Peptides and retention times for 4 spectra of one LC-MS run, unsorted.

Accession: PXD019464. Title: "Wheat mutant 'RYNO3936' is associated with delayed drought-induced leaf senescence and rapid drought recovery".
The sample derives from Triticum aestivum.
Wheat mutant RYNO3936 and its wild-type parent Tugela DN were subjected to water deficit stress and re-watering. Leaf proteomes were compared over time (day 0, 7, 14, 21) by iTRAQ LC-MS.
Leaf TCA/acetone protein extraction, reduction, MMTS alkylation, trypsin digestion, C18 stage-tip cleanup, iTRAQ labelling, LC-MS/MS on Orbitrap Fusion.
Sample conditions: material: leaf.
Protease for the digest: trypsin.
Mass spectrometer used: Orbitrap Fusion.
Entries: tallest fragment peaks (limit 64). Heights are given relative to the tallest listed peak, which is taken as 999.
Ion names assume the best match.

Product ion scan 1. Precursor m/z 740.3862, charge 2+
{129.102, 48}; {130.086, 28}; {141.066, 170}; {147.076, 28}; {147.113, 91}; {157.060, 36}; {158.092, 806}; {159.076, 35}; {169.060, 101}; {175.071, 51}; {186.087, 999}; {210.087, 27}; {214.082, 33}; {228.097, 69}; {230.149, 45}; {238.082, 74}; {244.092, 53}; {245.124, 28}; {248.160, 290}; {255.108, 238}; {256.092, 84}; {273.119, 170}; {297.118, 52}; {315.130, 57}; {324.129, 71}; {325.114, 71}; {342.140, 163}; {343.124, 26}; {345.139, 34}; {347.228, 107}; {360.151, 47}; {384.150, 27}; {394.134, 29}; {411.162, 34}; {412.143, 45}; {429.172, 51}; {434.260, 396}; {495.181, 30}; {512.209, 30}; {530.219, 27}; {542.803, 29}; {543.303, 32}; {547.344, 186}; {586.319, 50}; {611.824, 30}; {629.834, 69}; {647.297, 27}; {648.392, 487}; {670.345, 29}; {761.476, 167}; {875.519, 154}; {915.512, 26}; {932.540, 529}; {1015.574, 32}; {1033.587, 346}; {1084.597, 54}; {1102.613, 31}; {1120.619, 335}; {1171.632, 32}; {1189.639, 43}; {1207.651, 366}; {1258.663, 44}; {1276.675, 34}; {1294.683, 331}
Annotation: y1-H2O = 129.102 | y1-NH3 = 130.086 | int(AS-H2O) = 141.066 | int(SS-CO) = 147.076 | y1 = 147.113 | int(SS-H2O) = 157.060 | a2 = 158.092 | int(AS) = 159.076 | b2-NH3 = 169.060 | int(SS) = 175.071 | b2 = 186.087 | y2-H2O = 230.149 | a3 = 245.124 | y2 = 248.160 | b3-H2O = 255.108 | b3-NH3 = 256.092 | b3 = 273.119 | b4-H2O = 342.140 | b4-NH3 = 343.124 | y3 = 347.228 | b4 = 360.151 | b5-H2O = 429.172 | y4 = 434.260 | b6-H2O = 530.219 | y5 = 547.344 | y6 = 648.392 | y7 = 761.476 | y8 = 875.519 | y9-NH3 = 915.512 | y9 = 932.540 | y10-H2O = 1015.574 | y10 = 1033.587 | y11-H2O = 1102.613 | y11 = 1120.619 | y12-H2O = 1189.639 | y12 = 1207.651 | y13-H2O = 1276.675 | y13 = 1294.683
Peptide: NASSSTGNITLSVTK 0.99
Elution time: 59.8 minutes

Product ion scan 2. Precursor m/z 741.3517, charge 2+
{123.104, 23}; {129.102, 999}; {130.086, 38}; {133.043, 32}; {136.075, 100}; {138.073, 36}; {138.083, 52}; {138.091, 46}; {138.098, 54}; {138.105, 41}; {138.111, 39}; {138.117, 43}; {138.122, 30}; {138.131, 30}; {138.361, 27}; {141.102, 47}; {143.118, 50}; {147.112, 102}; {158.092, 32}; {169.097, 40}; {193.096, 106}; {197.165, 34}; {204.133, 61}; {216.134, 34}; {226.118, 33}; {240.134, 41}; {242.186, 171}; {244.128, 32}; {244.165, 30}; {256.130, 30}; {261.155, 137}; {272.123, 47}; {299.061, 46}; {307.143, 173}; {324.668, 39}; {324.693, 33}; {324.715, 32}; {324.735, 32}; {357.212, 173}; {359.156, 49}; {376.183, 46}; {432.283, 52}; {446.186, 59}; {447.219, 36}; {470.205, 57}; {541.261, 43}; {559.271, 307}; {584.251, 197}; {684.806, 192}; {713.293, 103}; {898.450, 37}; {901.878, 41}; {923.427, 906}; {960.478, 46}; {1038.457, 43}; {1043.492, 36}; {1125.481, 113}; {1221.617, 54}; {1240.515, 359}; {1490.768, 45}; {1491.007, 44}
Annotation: y1-H2O = 129.102 | y1-NH3 = 130.086 | Imm-C(cam) = 133.043 | Imm-Y = 136.075 | y1 = 147.112 | int(KD-CO) = 216.134 | b2 = 242.186 | int(KD) = 244.128 | y2 = 307.143 | b3 = 357.212 | int(KDSD) = 446.186 | y3 = 470.205 | b5-H2O = 541.261 | b5 = 559.271 | y4 = 584.251 | y11 2+ = 684.806 | y5 = 713.293 | b8 = 898.450 | y7 = 923.427 | y8 = 1038.457 | y9 = 1125.481 | y10 = 1240.515
Peptide: LKDSDPLENYC(+57.02)K 0.99
Elution time: 56.7 minutes

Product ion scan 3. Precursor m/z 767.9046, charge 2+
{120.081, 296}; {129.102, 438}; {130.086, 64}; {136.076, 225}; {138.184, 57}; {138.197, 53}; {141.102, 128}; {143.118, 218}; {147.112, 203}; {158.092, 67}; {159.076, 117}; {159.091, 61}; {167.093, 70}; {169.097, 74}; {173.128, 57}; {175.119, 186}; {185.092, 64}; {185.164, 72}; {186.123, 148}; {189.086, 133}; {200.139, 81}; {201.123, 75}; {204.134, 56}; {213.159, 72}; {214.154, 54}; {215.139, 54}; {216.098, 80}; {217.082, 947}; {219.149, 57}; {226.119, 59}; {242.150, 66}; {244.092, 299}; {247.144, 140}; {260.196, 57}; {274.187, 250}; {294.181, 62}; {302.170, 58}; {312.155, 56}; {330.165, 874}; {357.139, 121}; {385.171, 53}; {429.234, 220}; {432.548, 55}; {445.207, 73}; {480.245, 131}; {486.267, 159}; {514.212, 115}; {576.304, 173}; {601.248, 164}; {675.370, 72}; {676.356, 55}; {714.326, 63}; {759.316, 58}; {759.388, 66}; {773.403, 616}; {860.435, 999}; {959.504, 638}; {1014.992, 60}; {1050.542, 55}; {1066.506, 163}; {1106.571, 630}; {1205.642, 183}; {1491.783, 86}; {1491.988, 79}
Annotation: Imm-F = 120.081 | y1-H2O = 129.102 | y1-NH3 = 130.086 | y1 = 147.112 | int(TG) = 159.076 | int(SP) = 185.092 | int(IV-CO) = 185.164 | a2 = 189.086 | int(IV) = 213.159 | b2 = 217.082 | int(VF-CO) = 219.149 | int(VF) = 247.144 | y2 = 260.196 | a3 = 302.170 | b3-H2O = 312.155 | b3 = 330.165 | int(PTGE) = 385.171 | b4 = 429.234 | int(PTGEE) = 514.212 | b5 = 576.304 | b6 = 675.370 | y6 = 676.356 | parent-NH3 2+ = 759.388 | y7 = 773.403 | y8 = 860.435 | y9 = 959.504 | y10 = 1106.571 | y11 = 1205.642
Peptide: SEIVFVSPTGEEIK 0.99
Elution time: 76.8 minutes

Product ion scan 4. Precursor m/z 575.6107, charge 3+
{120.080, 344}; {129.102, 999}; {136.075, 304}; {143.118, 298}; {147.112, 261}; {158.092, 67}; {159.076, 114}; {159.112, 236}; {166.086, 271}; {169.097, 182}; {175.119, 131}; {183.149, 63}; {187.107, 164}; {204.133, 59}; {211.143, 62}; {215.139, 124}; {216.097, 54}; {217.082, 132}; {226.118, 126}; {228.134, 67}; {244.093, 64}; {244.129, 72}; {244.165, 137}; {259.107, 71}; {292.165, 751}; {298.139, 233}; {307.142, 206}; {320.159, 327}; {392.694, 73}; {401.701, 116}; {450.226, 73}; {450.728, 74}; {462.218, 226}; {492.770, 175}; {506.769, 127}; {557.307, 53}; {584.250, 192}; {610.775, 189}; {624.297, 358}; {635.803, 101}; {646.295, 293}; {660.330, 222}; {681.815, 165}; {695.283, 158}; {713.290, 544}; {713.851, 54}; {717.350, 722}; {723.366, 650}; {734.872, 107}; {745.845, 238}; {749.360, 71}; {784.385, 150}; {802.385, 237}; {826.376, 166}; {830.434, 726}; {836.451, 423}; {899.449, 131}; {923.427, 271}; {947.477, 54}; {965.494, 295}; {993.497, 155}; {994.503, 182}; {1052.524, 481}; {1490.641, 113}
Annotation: y1-H2O = 129.102 | Imm-Y = 136.075 | y1 = 147.112 | b2-H2O = 226.118 | b2 = 244.129 | y2 = 307.142 | b7-H2O 2+ = 392.694 | b7 2+ = 401.701 | b8 2+ = 450.226 | b8 2+ 13C = 450.728 | y7 2+ = 462.218 | b9 2+ = 506.769 | y4 = 584.250 | y5-H2O = 695.283 | y5 = 713.290 | b7-H2O = 784.385 | y6 = 826.376 | b8 = 899.449 | y7 = 923.427
Peptide: DKLKDSDPLENYC(+57.02)K 0.99
Elution time: 56.4 minutes